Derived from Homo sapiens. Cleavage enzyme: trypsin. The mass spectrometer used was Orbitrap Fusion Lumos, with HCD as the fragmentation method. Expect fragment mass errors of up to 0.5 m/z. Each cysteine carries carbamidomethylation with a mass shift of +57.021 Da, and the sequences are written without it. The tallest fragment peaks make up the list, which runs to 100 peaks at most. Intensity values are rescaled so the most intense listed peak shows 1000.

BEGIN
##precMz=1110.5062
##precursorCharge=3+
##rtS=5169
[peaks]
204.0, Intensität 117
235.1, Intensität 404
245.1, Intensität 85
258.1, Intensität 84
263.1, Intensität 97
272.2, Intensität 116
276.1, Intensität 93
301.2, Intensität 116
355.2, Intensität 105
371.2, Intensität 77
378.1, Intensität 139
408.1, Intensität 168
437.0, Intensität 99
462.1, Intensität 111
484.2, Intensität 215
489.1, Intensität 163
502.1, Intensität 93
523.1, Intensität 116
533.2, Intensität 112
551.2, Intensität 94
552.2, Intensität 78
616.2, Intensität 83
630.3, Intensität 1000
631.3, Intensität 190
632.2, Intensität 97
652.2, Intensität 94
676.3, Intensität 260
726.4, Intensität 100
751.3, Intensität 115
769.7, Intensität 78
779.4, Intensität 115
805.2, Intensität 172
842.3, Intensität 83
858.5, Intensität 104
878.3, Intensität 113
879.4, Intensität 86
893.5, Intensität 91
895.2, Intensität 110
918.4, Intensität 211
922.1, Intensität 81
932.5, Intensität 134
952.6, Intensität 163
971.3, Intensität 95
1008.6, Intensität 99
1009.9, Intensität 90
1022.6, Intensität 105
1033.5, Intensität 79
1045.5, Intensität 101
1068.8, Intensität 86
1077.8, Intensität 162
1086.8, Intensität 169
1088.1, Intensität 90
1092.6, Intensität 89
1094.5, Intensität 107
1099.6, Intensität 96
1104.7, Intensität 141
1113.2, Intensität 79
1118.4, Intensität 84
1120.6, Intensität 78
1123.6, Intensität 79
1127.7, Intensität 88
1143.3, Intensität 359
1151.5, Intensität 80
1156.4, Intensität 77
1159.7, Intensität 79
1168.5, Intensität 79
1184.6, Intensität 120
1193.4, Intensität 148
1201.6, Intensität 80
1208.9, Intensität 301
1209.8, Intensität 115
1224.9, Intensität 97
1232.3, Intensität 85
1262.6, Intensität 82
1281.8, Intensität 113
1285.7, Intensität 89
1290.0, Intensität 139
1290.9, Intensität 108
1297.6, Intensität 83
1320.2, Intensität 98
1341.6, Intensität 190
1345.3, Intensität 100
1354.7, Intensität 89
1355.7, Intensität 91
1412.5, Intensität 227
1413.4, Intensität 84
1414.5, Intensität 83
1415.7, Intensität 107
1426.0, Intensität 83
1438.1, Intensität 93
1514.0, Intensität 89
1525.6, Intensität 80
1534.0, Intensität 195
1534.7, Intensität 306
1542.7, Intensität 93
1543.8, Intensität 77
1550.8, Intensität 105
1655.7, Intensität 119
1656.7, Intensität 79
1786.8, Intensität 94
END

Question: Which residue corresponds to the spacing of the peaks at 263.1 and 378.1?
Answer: Difference 115.0, in line with aspartate (D) (residue mass 115.0).

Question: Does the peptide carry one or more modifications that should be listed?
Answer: Negative.

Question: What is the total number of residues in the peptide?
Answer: 26 residues long.

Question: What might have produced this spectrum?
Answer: VYDEDEYMIQEEEWDRDLLLDPAWEK
Posterior probability: 90%
Could also be: none close

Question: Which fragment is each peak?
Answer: 235.1 [a2], 245.1 [b2-H2O], 263.1 [b2], 276.1 [y2], 378.1 [b3], 462.1 [y3], 489.1 [b4-H2O], 533.2 [y4], 630.3 [y5], 631.3 [y5 isotope], 751.3 [b6], 858.5 [y7], 893.5 [y14(2+)], 971.3 [y8], 1022.6 [y16(2+)], 1045.5 [b8], 1086.8 [y17(2+)], 1104.7 [precursor-H2O(3+)], 1123.6 [b17(2+)], 1143.3 [y18(2+)], 1208.9 [y19(2+)], 1290.0 [y20(2+)], 1341.6 [b21-H2O(2+)], 1354.7 [y21(2+)], 1355.7 [y11], 1412.5 [y22(2+)], 1415.7 [b11]

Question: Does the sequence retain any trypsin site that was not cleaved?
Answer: It contains 1, located after R16.

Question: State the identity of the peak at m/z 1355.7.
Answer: m/z 1355.7 is labelled y11, which refers to the last 11 residues (RDLLLDPAWEK), charge 1+.